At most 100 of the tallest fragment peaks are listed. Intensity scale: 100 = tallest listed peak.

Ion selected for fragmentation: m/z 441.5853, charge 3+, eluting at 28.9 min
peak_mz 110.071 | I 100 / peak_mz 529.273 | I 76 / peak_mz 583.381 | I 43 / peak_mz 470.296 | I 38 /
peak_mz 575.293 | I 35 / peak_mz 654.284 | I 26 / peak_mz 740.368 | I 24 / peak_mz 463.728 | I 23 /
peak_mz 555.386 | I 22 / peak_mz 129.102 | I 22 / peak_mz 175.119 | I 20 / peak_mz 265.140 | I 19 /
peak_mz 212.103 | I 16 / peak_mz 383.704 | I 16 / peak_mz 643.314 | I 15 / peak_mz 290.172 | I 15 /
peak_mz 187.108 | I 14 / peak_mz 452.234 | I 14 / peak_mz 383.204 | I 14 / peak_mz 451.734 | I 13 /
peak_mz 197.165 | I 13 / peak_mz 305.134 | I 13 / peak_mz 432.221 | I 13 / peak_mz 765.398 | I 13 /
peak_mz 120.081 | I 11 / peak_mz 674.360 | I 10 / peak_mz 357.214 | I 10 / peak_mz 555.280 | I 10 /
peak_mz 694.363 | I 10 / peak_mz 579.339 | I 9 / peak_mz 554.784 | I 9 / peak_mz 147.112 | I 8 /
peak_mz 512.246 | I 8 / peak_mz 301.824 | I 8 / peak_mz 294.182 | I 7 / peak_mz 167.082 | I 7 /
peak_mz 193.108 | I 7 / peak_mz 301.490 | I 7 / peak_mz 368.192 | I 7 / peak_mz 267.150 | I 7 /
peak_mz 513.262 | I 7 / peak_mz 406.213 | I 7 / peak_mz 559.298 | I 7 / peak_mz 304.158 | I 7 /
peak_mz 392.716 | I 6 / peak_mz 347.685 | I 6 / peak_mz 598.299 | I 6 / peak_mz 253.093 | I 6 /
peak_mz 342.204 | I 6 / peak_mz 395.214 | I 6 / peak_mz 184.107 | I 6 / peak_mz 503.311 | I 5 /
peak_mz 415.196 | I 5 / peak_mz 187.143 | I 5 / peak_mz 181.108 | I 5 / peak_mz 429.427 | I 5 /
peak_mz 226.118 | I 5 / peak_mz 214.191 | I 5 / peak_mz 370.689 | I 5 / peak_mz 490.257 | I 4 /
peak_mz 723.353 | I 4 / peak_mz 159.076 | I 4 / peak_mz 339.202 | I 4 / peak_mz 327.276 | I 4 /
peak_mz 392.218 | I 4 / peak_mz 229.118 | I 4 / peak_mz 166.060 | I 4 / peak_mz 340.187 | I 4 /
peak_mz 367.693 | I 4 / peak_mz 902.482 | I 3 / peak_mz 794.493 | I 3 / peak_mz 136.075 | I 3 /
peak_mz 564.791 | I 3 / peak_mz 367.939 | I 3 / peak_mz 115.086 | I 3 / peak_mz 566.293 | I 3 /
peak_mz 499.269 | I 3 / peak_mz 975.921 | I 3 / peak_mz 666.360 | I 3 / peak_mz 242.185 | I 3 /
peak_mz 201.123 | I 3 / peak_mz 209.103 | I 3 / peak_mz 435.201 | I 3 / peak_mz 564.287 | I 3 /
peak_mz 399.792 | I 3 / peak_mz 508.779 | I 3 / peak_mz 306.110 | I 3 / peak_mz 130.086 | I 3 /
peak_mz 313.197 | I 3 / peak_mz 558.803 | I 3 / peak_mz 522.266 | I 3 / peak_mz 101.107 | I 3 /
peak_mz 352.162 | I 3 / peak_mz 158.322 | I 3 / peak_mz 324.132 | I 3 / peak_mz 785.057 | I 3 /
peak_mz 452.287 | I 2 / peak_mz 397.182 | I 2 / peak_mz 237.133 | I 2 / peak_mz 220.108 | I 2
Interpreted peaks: 175.119 = y(1) +R | 304.158 = y(2) +E | 432.221 = y(3) +Q | 529.273 = y(4) +P | 265.140 = y(4)^2 | 643.314 = y(5) +N | 740.368 = y(6) +P | 370.689 = y(6)^2 | 242.185 = b(2) +KI | 357.214 = b(3) +D | 470.296 = b(4) +I | 583.381 = b(5) +I | 415.196 = y(3)-NH3 | 512.246 = y(4)-NH3 | 339.202 = b(3)-H2O | 340.187 = b(3)-NH3 | 452.287 = b(4)-H2O | 101.107 = a(1) | 214.191 = a(2) | 555.386 = a(5) | 342.204 = internal IDI
Assignment: KIDIIPNPQER
Est. probability: 0.99
Mods: none
Molecular formula: C58H99N17O18
Theoretical neutral mass: 1321.7354 Da
Share of listed intensity explained: 33%
Bonds covered: 9 of 10
Specificity: one end was not made by the enzyme
Stretches of unproven order: K1-I2

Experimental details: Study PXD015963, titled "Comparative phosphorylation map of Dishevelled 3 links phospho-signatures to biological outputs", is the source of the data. Sample species: Homo sapiens. Protein digestion was performed with trypsin. Which instrument and fragmentation? LTQ Orbitrap Elite and HCD.